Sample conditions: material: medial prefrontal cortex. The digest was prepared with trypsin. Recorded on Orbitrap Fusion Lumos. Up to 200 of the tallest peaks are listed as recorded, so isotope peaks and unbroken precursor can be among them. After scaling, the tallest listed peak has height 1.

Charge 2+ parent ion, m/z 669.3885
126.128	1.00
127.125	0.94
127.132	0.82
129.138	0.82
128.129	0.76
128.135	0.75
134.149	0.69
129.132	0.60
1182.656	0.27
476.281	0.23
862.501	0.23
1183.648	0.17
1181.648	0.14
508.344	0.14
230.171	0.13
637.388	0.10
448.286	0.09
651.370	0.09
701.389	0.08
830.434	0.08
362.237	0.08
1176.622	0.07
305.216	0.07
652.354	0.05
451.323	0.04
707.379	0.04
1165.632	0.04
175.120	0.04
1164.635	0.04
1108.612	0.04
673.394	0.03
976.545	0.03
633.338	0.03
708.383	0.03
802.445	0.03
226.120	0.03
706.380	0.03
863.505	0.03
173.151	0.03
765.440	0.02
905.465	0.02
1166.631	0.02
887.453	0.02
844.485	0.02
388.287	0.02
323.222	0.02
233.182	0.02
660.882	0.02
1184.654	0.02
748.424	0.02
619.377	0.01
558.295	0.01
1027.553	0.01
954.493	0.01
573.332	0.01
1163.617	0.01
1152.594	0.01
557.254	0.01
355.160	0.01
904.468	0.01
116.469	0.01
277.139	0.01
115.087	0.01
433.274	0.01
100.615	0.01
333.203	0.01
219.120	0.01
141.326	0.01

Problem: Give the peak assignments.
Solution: 451.323 [y(1)]; 508.344 [y(2)]; 637.388 [y(3)]; 765.440 [y(4)]; 862.501 [y(5)]; 976.545 [y(6)]; 362.237 [b(1)]; 476.281 [b(2)]; 573.332 [b(3)]; 701.389 [b(4)]; 830.434 [b(5)]; 887.453 [b(6)]; 619.377 [y(3)-H2O]; 748.424 [y(4)-NH3]; 844.485 [y(5)-H2O]; 448.286 [a(2)]; 673.394 [a(4)]; 802.445 [a(5)]; 660.882 [precursor-NH3++]; 226.120 [int(PQ)]; 355.160 [int(PQE)]; 305.216 [intact tag]; 126.128 [reporter ion]; 127.125 [reporter ion]; 127.132 [reporter ion]; 128.129 [reporter ion]; 128.135 [reporter ion]; 129.132 [reporter ion]; 129.138 [reporter ion]; 134.149 [reporter ion]; 863.505 [y(5) 13C]

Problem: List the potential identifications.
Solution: [TMTpro]-GNPQEGK[TMTpro] 99%

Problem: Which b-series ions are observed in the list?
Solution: b1, b2, b3, b4, b5 and b6.

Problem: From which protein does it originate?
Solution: Choline transporter-like protein (Slc44a2, A0A1L1SU40), residues 157 to 163.

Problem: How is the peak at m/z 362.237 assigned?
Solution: m/z 362.237: b(1), the first residue (G), charge 1+.

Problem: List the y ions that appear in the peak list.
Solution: y1, y2, y3, y4, y5 and y6.